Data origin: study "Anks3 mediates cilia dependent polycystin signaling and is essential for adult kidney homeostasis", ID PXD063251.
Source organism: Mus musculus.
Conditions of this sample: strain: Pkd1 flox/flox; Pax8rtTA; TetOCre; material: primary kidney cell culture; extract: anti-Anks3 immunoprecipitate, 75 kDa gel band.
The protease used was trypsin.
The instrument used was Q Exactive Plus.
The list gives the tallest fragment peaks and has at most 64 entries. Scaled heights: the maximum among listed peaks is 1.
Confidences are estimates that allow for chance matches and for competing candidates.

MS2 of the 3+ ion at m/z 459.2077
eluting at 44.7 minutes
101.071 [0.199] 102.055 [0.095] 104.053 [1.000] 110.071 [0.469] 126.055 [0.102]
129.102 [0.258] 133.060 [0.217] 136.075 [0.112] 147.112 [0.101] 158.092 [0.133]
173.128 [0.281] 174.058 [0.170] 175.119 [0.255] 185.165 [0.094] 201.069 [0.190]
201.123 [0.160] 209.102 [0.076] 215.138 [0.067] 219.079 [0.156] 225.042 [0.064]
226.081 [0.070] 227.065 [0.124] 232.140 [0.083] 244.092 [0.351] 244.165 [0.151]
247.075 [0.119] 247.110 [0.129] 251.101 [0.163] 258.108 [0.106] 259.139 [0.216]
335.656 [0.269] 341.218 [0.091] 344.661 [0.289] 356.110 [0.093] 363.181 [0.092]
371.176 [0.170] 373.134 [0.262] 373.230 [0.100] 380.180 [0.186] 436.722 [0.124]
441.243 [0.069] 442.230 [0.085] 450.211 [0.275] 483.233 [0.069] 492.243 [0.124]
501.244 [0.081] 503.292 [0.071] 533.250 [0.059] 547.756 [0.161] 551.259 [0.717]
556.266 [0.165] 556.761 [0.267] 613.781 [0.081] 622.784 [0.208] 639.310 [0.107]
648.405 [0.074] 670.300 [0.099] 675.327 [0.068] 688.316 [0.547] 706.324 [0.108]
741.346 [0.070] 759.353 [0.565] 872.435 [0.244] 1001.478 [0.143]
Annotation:
  175.119 y1 +R
  232.140 y2 +G
  363.181 y3 +M
  450.211 y4 +S
  551.259 y5 +T
  688.316 y6 +H
  344.661 y6²⁺
  759.353 y7 +A
  380.180 y7²⁺
  872.435 y8 +L
  436.722 y8²⁺
  1001.478 y9 +E
  501.244 y9²⁺
  622.784 y11²⁺ +DQ
  247.075 b2 +MD
  158.092 y1-NH3
  533.250 y5-H2O
  670.300 y6-H2O
  335.656 y6-H2O²⁺
  741.346 y7-H2O
  371.176 y7-H2O²⁺
  492.243 y9-H2O²⁺
  556.266 y10-H2O²⁺
  556.761 y10-NH3²⁺
  613.781 y11-H2O²⁺
  219.079 a2
  209.102 int AH
  244.092 int DQ
  258.108 int QE
  373.134 int DQE
  442.230 int QELA
  101.071 immonium Q
  102.055 immonium E
  104.053 immonium M
  110.071 immonium H
Candidate peptides: {"MDQELAHTSMGR": 0.99}
Theoretical neutral mass: 1374.6020 Da
Precursor error: -0.5 ppm
Backbone bonds with an ion: 11 of 11
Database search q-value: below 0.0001
Organism: Mus musculus